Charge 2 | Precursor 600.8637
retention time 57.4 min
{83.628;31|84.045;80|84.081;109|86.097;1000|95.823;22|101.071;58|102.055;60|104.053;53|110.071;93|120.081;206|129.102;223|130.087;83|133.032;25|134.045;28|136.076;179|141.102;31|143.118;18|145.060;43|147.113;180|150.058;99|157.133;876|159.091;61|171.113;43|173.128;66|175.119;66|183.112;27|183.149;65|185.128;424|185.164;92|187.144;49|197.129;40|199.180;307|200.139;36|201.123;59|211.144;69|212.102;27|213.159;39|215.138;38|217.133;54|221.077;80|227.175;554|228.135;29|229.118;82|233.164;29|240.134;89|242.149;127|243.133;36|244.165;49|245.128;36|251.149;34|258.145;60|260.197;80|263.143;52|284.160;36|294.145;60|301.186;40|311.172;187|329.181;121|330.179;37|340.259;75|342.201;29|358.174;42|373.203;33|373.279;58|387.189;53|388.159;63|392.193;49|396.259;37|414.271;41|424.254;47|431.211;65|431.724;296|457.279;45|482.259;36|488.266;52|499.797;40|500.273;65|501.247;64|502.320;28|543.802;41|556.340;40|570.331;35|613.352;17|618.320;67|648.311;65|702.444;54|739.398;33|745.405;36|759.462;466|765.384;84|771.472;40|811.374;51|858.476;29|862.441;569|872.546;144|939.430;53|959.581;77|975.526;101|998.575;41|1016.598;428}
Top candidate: ALGSIGSLEILK
Estimated confidence: very strong, 99%
Modified residues: none
Monoisotopic mass: 1199.7125 Da
Mass error: +0.3 ppm
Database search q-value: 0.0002
Organism: Psylliodes chrysocephalus
Neutral mass: 1199.713 Da
Fragment annotation:
mz,ion
84.05,immonium E-H2O
84.08,immonium K-NH3
86.10,immonium L/I
102.06,immonium E
129.10,y1-H2O
130.09,y1-NH3
143.12,internal-LG-CO
145.06,internal-GS
147.11,y1
157.13,a2
171.11,internal-LG
173.13,internal-SI-CO
183.11,internal-SI-H2O
185.13,b2
201.12,internal-SI
215.14,internal-LE-CO
240.13,internal-LGS-H2O
242.15,b3
243.13,internal-LE
258.15,internal-LGS
260.20,y2
301.19,a4
311.17,b4-H2O
329.18,b4
373.28,y3
387.19,internal-GSLE
424.25,b5-H2O
499.80,y10-H2O²⁺
502.32,y4
556.34,y11-H2O²⁺
702.44,y6
759.46,y7
872.55,y8
959.58,y9
1016.60,y10
Another precursor seems to contribute: IIIPFESNIR (2+, m/z 601.35): y1 175.12, b2 227.18, b3 340.26, y5 618.32, y6 765.38, y7 862.44, y8 975.53

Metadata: Taxonomy: Psylliodes chrysocephalus. Conditions of this sample: material: whole body, adult females (pool of 4). Proteolytic enzyme: trypsin. The spectra come from Q Exactive, and fragmentation was by HCD.